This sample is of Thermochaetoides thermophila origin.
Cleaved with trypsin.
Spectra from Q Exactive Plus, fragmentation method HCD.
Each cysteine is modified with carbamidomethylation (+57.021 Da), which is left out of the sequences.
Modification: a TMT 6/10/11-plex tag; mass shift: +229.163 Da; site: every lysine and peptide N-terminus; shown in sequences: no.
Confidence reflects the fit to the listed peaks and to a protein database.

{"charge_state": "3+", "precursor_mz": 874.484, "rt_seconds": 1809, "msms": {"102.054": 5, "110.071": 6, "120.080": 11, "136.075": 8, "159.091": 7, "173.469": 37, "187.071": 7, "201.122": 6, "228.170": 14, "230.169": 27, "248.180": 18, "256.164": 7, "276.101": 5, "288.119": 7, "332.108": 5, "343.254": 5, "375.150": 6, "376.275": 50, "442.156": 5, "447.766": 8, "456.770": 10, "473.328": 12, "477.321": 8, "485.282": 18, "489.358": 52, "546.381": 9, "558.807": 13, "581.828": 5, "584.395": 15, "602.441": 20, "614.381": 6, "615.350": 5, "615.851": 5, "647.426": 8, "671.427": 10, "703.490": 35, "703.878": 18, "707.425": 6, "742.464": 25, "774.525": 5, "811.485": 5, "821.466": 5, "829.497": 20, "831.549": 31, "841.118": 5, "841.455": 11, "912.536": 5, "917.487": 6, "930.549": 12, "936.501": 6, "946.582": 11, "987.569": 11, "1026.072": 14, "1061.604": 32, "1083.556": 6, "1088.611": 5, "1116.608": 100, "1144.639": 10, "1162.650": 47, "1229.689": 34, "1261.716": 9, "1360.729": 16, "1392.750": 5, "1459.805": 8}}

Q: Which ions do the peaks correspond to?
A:
b9: 1116.608
y2: 489.358
y1: 376.275
y9: 1162.650
y4: 703.490
b10: 1229.689
y8: 1061.604
y6: 831.549
tag ion: 230.169
b5: 742.464
y3: 602.441
b6: 829.497
b11: 1360.729
b3: 584.395
b7: 930.549
y7: 946.582
b8: 987.569
b4: 671.427
y9-H2O: 1144.639
y10: 1261.716
b12: 1459.805
int GE: 187.071
int TGE: 288.119
y19^2+: 1083.556
int VT: 201.122
int STGE: 375.150
y11: 1392.750
a9: 1088.611
y9^2+: 581.828
y5: 774.525
immonium E: 102.054
b6-H2O: 811.485
b1: 343.254
int TN(+0.98)D: 332.108
b7-H2O: 912.536

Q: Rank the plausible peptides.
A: ILQSASTGEIMVTN(+0.98)DGATILK
Posterior probability: 0.99

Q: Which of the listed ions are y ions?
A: y1, y2, y3, y4, y5, y6, y7, y8, y9, y10, y11 and y19.

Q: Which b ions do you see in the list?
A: b1, b3, b4, b5, b6, b7, b8, b9, b10, b11 and b12.